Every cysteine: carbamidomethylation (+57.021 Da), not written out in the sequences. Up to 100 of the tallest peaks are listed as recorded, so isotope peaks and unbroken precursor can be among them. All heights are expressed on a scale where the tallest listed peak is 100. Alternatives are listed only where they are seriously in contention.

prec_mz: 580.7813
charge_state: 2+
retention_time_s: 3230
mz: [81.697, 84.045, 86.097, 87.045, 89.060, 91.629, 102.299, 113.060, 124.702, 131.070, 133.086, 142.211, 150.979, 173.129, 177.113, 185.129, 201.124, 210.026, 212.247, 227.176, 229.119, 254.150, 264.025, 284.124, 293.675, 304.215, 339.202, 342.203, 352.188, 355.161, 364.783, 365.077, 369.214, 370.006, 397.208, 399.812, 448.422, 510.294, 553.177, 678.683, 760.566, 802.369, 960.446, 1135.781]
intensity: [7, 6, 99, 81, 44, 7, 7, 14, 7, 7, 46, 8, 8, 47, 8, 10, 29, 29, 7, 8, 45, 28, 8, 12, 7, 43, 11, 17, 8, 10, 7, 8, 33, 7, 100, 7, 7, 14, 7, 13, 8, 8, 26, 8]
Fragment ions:
ion	m/z
y5	802.369
y7	960.446
b2	201.124
b3-H2O	254.150
a2	173.129
L/I immonium	86.097
Candidate sequences:
  SIASYFWMR (prob. 85%)
Theoretical neutral mass: 1159.5485 Da
Precursor error: -0.3 ppm
Explained intensity: 26%
Protein match: Sll1054 protein (sll1054, P72646)
Position in protein: 176-184
Protein's organism: Synechocystis sp.
Order taken from the database: S1-I2, A3-S4, Y5-R9

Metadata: The biological source of the sample is Synechocystis sp. PCC 6803 substr. GT-I. The proteins were cleaved with trypsin. Spectra were recorded on Q Exactive HF using HCD fragmentation.